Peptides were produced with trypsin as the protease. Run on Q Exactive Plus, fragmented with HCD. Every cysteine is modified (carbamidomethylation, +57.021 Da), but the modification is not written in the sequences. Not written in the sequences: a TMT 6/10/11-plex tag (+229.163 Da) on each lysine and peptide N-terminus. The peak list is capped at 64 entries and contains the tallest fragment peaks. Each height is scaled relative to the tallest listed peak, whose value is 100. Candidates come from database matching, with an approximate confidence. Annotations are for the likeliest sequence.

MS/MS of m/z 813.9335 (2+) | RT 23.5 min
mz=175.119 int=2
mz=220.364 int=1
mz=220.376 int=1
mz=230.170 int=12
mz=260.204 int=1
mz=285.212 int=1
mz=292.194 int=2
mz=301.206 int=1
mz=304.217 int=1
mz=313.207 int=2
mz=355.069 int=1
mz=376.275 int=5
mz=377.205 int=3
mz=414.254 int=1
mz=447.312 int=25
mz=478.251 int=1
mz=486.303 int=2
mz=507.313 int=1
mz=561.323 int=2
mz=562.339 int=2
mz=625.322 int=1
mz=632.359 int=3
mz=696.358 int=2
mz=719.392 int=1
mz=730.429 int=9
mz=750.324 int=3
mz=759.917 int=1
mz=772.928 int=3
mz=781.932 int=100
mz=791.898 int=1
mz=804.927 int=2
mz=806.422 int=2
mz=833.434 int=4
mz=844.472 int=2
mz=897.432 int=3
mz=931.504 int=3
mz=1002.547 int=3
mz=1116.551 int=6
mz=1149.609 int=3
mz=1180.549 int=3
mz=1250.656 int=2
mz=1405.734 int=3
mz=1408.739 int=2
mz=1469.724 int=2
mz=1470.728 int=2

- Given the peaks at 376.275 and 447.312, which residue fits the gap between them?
  The observed gap, 71.037, agrees with the residue mass of alanine (A), 71.037.

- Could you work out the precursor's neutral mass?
  A neutral mass of 1625.852 Da follows from (m/z − 1.00728) × 2.

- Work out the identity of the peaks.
  parent-CH4SO^2 (781.932), y2 (447.312), whole tag (230.170), y5 (730.429), b9-CH4SO (1116.551), y1 (376.275), b6-CH4SO (833.434), b1 (377.205), b9 (1180.549), b4-CH4SO (632.359), y9 (1149.609), y7 (931.504), y8 (1002.547), b6 (897.432), y3 (562.339), y6 (844.472), y10 (1250.656), b3-CH4SO (561.323), b4 (696.358), parent-H2O^2 (804.927), b3 (625.322), b5-CH4SO (719.392), b2-CH4SO (414.254), b2 (478.251)

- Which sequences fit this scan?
  M[+15.9949]TFASNPADAK 0.99

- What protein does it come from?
  Alpha-ketoacid dehydrogenase subunit beta (E8L03_18795, A0ABX6NJT4), residues 146 to 156; it is shared, with other genes numbering 1.

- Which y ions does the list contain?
  y1, y2, y3, y5, y6, y7, y8, y9 and y10.